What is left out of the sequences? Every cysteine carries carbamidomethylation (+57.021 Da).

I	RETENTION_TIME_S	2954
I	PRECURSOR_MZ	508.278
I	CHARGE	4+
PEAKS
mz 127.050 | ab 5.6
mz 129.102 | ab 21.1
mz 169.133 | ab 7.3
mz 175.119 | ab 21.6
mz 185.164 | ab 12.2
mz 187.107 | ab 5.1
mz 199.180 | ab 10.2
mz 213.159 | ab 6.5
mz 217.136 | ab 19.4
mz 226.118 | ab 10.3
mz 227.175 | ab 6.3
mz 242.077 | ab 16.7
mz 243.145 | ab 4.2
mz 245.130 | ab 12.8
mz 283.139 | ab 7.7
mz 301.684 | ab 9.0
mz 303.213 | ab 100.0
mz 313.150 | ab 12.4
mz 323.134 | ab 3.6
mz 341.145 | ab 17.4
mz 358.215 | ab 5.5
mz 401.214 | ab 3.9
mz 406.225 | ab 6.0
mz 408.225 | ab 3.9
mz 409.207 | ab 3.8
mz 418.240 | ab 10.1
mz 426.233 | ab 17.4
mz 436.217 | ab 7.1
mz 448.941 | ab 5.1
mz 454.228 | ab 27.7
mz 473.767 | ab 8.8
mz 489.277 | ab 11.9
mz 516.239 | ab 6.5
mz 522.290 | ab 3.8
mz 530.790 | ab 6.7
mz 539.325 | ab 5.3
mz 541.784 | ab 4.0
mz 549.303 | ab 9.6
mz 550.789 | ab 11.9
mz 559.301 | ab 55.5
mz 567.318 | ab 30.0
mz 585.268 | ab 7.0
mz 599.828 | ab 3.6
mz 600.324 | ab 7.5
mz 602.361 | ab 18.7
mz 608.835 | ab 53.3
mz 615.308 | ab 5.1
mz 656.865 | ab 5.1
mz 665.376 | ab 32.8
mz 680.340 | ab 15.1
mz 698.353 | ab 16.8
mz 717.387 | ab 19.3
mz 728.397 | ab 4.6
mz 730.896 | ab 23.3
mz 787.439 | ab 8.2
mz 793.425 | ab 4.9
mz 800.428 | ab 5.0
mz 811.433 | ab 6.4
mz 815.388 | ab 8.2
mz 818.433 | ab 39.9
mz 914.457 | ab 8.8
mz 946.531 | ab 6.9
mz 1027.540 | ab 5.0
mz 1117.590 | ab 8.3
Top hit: (+42.01)-SDVIIMLVGNKTDLADKR
Match probability: 0.99
PTMs: acetylation on the N-terminus | Theoretical neutral mass: 2029.0878 Da | Cleavages seen: 14 of 17
Marked peaks:
175.119  y1
303.213  y2
418.240  y3
489.277  y4
602.361  y5
301.684  y5(2+)
717.387  y6
818.433  y7
946.531  y8
473.767  y8(2+)
530.790  y9(2+)
1117.590  y10
559.301  y10(2+)
608.835  y11(2+)
406.225  y11(3+)
665.376  y12(2+)
730.896  y13(2+)
787.439  y14(2+)
401.214  y3-17
800.428  y7-18
550.789  y10-17(2+)
599.828  y11-18(2+)
600.324  y11-17(2+)
656.865  y12-17(2+)
185.164  int VI-28
199.180  int II-28
213.159  int VI
217.136  int IM-28
227.175  int II
243.145  int NK
245.130  int IM
358.215  int IIM

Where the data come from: Sample source (organism): Homo sapiens. Note that fragmentation was by HCD.